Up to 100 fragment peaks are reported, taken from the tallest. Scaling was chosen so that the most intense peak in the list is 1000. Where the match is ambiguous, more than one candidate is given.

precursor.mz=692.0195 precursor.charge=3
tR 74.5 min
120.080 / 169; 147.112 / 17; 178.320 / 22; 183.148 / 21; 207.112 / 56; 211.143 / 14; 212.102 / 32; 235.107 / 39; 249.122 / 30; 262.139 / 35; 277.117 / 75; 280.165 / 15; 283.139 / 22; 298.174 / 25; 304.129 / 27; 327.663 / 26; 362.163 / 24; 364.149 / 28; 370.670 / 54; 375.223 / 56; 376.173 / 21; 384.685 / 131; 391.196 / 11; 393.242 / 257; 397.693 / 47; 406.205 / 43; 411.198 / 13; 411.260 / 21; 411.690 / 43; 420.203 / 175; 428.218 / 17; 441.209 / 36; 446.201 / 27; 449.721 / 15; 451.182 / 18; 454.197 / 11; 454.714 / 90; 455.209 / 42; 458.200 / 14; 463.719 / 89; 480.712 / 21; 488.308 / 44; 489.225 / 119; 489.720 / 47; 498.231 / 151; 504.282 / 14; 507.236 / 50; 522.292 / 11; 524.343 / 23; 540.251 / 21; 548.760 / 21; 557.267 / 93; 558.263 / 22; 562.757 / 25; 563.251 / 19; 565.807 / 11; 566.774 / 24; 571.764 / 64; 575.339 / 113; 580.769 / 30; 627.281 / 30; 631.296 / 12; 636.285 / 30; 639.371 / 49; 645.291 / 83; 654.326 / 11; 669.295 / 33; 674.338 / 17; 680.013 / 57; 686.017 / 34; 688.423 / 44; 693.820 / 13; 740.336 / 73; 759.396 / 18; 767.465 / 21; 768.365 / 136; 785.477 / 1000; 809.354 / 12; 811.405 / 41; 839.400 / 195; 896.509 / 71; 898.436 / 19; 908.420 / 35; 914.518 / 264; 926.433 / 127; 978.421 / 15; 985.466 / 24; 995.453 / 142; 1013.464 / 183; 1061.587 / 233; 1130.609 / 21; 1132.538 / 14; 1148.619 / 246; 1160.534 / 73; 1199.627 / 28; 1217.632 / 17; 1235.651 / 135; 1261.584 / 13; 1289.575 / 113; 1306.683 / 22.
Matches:
#1 VGRDEPNASSFEPLSLLDK [99%]
Molecular formula: C90H144N24O32
Explained intensity: 86%
Bonds covered: 14 of 18
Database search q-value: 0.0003
Observed mass: 2073.037 Da
Matched peaks: Imm-F at 120.08, y(1) at 147.11, int PL-CO at 183.15, int SF-CO at 207.11, int PL at 211.14, int PN at 212.10, int SF at 235.11, int FE-CO at 249.12, y(2) at 262.14, int FE at 277.12, int PLS-H2O at 280.17, int PNA at 283.14, int PLS at 298.17, b(6)(2+) at 327.66, int SFE at 364.15, y(3) at 375.22, b(7)-NH3(2+) at 376.17, b(7)(2+) at 384.69, y(7)(2+) at 393.24, b(4)-NH3 at 411.20, int PLSL at 411.26, b(8)-NH3(2+) at 411.69, b(8)(2+) at 420.20, int SSFE at 451.18, b(9)-H2O(2+) at 454.71, b(9)-NH3(2+) at 455.21, int GRDE at 458.20, b(9)(2+) at 463.72, y(4) at 488.31, b(10)-H2O(2+) at 498.23, b(10)(2+) at 507.24, y(9)-H2O(2+) at 522.29, int PLSLL at 524.34, b(5) at 557.27, y(10)-H2O(2+) at 565.81, b(11)-H2O(2+) at 571.76, y(5) at 575.34, b(11)(2+) at 580.77, b(12)-H2O(2+) at 636.29, int PLSLLD at 639.37, b(12)(2+) at 645.29, b(6) at 654.33, parent-H2O(3+) at 686.02, y(6) at 688.42, b(13)(2+) at 693.82, y(14)(2+) at 759.40, y(7)-H2O at 767.47, b(7) at 768.37, y(7) at 785.48, a(8) at 811.41, b(8) at 839.40, y(8)-H2O at 896.51, a(9) at 898.44, b(9)-H2O at 908.42, y(8) at 914.52, b(9) at 926.43, a(10) at 985.47, b(10)-H2O at 995.45, b(10) at 1013.46, y(9) at 1061.59, y(10)-H2O at 1130.61, a(11) at 1132.54, y(10) at 1148.62, b(11) at 1160.53, y(11)-H2O at 1217.63, y(11) at 1235.65, a(12) at 1261.58, b(12) at 1289.58, y(12) at 1306.68

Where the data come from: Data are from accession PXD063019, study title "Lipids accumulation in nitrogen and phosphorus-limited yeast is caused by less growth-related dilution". Species listed for the study: Yarrowia lipolytica and Rhodotorula toruloides. Conditions of this sample: strain: IFO0880; material: cells; method: label-free data-dependent acquisition, Orbitrap Fusion Lumos. Peptides were produced with trypsin as the protease. Fragmentation used: HCD.